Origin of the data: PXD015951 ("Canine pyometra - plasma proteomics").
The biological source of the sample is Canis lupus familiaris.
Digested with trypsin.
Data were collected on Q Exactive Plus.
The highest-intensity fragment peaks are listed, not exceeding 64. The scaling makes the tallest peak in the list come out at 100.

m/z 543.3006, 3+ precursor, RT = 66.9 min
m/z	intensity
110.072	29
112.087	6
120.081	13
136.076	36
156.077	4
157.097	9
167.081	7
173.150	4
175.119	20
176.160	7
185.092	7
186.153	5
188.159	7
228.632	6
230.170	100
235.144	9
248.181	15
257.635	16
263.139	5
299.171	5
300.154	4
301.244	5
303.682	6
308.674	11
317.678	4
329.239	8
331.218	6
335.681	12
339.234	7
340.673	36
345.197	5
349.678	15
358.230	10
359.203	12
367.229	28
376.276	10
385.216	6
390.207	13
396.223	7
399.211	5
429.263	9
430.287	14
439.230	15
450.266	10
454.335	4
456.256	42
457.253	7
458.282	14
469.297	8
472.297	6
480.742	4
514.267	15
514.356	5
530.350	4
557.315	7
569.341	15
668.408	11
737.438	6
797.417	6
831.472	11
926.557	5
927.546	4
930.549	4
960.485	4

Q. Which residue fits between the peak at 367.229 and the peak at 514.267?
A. The distance between the peaks is 147.038, which fits the residue mass of methionine (M) with oxidation, 147.035.

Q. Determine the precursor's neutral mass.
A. 1626.880 Da, obtained as 3 × (m/z − 1.00728).

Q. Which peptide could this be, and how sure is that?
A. (tmt)-HM(ox)PSVYVLPPSR (0.99)

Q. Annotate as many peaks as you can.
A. cleaved tag at 230.170 | y4 at 456.256 | b4-H2O++ at 340.673 | imm(Y) at 136.076 | imm(H) at 110.072 | b1 at 367.229 | y1 at 175.119 | b2++ at 257.635 | b2 at 514.267 | y4-NH3 at 439.230 | b4++ at 349.678 | y5 at 569.341 | b5-H2O++ at 390.207 | y3 at 359.203 | y7 at 831.472 | y6 at 668.408 | b2-CH4SO at 450.266 | int. PS-CO at 157.097 | int. VY-CO at 235.144 | int. PS-H2O at 167.081 | int. PS at 185.092 | a1 at 339.234 | y4++ at 228.632 | b5 at 797.417 | imm(R-NH3) at 112.087 | int. VY at 263.139 | b5++ at 399.211 | b6++ at 480.742 | b6 at 960.485

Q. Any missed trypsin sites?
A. No, none.

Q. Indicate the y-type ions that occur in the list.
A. y1, y3, y4, y5, y6 and y7.

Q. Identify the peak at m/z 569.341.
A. The peak at m/z 569.341 is assigned to y5, which represents the last 5 residues (LPPSR), charge 1+.